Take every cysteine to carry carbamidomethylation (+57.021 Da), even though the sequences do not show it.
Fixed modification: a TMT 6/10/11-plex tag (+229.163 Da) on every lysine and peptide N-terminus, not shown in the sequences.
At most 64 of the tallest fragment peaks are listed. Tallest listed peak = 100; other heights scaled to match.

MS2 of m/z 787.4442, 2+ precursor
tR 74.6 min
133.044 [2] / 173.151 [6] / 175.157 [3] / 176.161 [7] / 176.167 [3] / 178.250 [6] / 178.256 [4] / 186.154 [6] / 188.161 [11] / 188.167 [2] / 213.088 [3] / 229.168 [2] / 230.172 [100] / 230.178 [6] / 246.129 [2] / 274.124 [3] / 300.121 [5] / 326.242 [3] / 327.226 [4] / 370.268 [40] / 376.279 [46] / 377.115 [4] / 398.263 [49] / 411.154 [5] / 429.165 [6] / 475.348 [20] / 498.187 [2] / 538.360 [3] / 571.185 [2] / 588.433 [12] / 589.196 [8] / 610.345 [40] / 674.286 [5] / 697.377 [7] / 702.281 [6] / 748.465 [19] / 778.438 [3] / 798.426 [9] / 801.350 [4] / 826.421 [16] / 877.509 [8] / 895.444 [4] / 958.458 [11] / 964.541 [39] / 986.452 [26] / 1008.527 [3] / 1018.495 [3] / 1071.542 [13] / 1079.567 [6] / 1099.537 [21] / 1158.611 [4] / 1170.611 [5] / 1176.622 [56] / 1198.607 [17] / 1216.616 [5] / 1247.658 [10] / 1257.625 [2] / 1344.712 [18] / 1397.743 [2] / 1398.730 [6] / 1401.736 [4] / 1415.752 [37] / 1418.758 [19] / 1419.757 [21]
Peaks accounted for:
* 376.279 = y1 +K
* 475.348 = y2 +V
* 588.433 = y3 +L
* 748.465 = y4 +C
* 877.509 = y5 +E
* 964.541 = y6 +S
* 1079.567 = y7 +D
* 1176.622 = y8 +P
* 1247.658 = y9 +A
* 327.226 = b1 +P
* 398.263 = b2 +A
* 610.345 = b4 +PD
* 697.377 = b5 +S
* 826.421 = b6 +E
* 986.452 = b7 +C
* 1099.537 = b8 +L
* 1198.607 = b9 +V
* 1158.611 = y8-18
* 370.268 = a2
* 798.426 = a6
* 958.458 = a7
* 1071.542 = a8
* 1170.611 = a9
* 778.438 = prec-18^2+
* 213.088 = int PD
* 246.129 = int CL-28
* 274.124 = int CL
* 300.121 = int PDS
* 377.115 = int SEC
* 429.165 = int PDSE
* 589.196 = int PDSEC
* 702.281 = int PDSECL
* 133.044 = imm C(cam)
* 230.172 = whole tag
Leading candidate: PAPDSECLVK
Estimated probability: 0.99
Other candidates: n/a
Modified residues: only the fixed ones
Elemental formula: C63[13C]8H118N14[15N]2O21S
Theoretical neutral mass: 1572.8587 Da
Explained intensity: 75%
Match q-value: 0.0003
From protein: Formylmethanofuran dehydrogenase subunit E region (Dhaf_2992, B8FYU2)
Protein positions: 40-49
Measured neutral mass: 1572.874 Da
Order not shown by the fragments: none

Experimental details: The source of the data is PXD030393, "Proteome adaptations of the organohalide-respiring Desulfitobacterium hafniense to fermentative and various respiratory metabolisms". Derived from Desulfitobacterium hafniense DCB-2. Experimental condition: strain: DCB-2; material: cells; extract: OFF-Gel peptide fraction; fraction: 02. Protein digestion was performed with trypsin. Instrument and fragmentation method: Orbitrap Fusion Lumos, HCD.